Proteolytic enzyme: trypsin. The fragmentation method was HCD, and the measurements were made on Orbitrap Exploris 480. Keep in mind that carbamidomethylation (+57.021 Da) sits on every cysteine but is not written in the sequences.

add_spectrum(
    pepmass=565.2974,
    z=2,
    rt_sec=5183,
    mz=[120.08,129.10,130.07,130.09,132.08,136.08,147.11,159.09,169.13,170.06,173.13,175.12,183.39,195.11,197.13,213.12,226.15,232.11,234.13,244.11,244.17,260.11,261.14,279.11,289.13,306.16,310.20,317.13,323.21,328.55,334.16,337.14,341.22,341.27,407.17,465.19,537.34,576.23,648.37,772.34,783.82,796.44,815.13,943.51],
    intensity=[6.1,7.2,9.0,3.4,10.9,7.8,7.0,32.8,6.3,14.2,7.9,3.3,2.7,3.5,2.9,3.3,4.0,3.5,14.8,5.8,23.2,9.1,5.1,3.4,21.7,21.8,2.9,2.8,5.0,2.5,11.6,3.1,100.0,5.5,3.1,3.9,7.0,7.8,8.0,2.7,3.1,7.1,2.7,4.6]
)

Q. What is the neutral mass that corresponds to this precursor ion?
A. The neutral mass is 1128.580 Da, from (m/z − 1.00728) × 2.

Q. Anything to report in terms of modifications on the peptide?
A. None to report.

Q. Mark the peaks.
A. y1 (147.11) | y2 (244.17) | y3 (341.22) | y5 (537.34) | y7 (796.44) | y8 (943.51) | b2 (334.16) | b3 (465.19) | y1-H2O (129.10) | y1-NH3 (130.09) | y2-H2O (226.15) | y3-H2O (323.21) | y6-NH3 (648.37) | b4-NH3 (576.23) | b6-NH3 (772.34) | a2 (306.16) | int(PV-CO) (169.13) | int(PP) (195.11) | int(PV) (197.13) | int(MQ) (260.11) | int(FM) (279.11) | int(FMQ) (407.17) | immonium F (120.08) | immonium W (159.09)

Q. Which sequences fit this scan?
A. WFMQPVPPK, very high